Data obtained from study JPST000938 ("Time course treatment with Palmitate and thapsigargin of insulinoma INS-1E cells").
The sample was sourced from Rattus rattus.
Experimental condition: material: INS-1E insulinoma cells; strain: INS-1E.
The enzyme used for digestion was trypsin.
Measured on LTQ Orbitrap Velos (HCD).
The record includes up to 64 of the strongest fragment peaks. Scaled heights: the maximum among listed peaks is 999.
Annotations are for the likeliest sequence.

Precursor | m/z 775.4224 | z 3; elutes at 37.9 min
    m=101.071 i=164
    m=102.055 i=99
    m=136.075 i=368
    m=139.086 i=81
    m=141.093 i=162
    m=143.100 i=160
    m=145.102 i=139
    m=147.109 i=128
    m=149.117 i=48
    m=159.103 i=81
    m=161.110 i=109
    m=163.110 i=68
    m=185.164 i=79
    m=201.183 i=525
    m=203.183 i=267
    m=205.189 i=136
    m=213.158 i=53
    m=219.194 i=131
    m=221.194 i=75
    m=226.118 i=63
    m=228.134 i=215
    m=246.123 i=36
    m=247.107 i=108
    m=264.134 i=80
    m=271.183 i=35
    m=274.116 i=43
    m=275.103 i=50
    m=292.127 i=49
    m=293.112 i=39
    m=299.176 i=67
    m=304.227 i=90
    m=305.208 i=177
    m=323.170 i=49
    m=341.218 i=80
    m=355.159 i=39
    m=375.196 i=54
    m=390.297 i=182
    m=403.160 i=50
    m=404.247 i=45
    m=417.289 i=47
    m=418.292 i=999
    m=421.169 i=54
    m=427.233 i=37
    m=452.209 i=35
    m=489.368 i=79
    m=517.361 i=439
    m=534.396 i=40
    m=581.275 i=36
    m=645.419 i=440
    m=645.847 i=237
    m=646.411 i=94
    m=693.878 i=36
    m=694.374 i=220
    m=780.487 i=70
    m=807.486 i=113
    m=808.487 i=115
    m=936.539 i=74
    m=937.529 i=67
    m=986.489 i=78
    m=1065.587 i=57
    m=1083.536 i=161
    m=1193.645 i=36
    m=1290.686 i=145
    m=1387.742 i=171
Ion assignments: 375.196 y3; 807.486 y4; 404.247 y4++; 936.539 y5; 1065.587 y6; 1193.645 y7; 1290.686 y8; 645.847 y8++; 1387.742 y9; 694.374 y9++; 418.292 b1; 517.361 b2; 645.419 b3; 808.487 b4; 937.529 b5; 390.297 a1; 489.368 a2; 780.487 a4; 226.118 internal PQ; 228.134 internal VQ; 264.134 internal QY-CO; 275.103 internal YE-H2O; 292.127 internal QY; 293.112 internal YE; 323.170 internal PPQ; 355.159 internal PQE; 403.160 internal QYE-H2O; 421.169 internal QYE; 452.209 internal EPPQ; 101.071 Imm-Q; 102.055 Imm-E; 136.075 Imm-Y; 305.208 tag ion
Potential peptides:
* [iTRAQ8plex]-LVQYEPPQEEK[iTRAQ8plex]RAE	almost certain, 99%
Molecular formula: C89[13C]14H166N26[15N]2O32
Calculated monoisotopic mass: 2323.2633 Da
Precursor error: -7.7 ppm
Intensity explained: 61%
Cleavages seen: 11 of 13
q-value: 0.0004
Precursor neutral mass: 2323.245 Da